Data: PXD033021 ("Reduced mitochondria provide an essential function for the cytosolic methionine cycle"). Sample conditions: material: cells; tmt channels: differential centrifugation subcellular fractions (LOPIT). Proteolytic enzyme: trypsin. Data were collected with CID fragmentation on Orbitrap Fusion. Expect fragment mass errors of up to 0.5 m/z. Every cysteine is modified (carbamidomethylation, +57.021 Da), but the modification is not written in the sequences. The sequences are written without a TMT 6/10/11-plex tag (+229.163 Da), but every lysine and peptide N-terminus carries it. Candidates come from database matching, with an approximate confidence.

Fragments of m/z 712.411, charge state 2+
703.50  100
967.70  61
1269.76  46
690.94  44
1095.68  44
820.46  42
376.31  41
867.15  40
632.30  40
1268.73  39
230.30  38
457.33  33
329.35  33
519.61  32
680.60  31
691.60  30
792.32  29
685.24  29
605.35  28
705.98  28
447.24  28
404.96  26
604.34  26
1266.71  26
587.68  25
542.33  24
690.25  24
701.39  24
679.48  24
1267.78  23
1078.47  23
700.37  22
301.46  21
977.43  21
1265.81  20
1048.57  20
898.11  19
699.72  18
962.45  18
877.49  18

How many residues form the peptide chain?
The peptide has 9 residues.

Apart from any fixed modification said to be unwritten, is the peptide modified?
No, there is none to report.

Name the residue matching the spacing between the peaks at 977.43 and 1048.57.
Observed 71.14, residue mass 71.04, matched to alanine (A).

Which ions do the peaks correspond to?
y1 at 376.31 | y2 at 447.24 | y4 at 632.30 | y6 at 820.46 | y7 at 967.70 | y8 at 1095.68 | b1 at 329.35 | b2 at 457.33 | b3 at 604.34 | b5 at 792.32 | b7 at 977.43 | b8 at 1048.57 | a1 at 301.46 | precursor-H2O^2 at 703.50

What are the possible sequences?
VQFGMGQAK, 0.99

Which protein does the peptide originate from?
Vesicle-fusing ATPase (PAPYR_9960, A0ABQ8UCR1), residues 184 to 192.

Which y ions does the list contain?
y1, y2, y4, y6, y7 and y8.

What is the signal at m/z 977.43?
The peak at m/z 977.43 is assigned to b7, which represents the first 7 residues (VQFGMGQ), charge 1+.

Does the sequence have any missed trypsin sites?
No missed sites.